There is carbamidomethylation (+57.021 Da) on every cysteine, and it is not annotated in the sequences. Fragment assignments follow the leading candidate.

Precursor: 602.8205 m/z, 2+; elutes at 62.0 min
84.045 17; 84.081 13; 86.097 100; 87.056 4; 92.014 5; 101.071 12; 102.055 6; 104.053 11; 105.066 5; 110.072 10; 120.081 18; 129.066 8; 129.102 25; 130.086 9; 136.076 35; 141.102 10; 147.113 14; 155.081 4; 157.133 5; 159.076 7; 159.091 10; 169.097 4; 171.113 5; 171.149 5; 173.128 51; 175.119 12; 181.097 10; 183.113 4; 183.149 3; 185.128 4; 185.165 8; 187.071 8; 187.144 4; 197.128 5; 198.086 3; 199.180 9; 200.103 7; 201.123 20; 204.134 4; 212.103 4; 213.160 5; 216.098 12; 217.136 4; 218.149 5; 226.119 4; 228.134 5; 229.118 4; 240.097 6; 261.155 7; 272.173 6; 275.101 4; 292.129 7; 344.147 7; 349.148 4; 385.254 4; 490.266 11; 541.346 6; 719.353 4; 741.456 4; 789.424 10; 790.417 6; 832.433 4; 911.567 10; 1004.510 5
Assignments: y1 (147.113), y2 (261.155), y4 (490.266), y6 (789.424), y8 (1004.510), b2 (201.123), y1-H2O (129.102), y1-NH3 (130.086), b2-H2O (183.113), a2 (173.128), imm(Q-NH3) (84.045), imm(K-NH3) (84.081), imm(L/I) (86.097), imm(N) (87.056), imm(Q) (101.071), imm(W) (159.091)
ID: SLSQWLTQNK
Est. probability: 99%
Competing matches: none
PTMs: none
Elemental formula: C53H85N15O17
Precursor error: +1.4 ppm
Share of listed intensity explained: 49%
Protein: Carbamoyl phosphate synthase ATP-binding domain-containing protein (PANT1444_LOCUS1868, A0A7S0DZ91)
Protein positions: 130-139
Likely interfering peptide: YQGLTVGVPLR, 2+, precursor 601.85. Ions: y1 (175.119), b2 (292.129), b3 (349.148), y3 (385.254), y5 (541.346), y7 (741.456), y9 (911.567)

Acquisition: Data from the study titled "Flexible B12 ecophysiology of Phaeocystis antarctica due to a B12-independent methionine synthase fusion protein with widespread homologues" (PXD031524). This one is from Phaeocystis antarctica. Protein cleavage by trypsin. Tandem mass spectra were obtained on Q Exactive.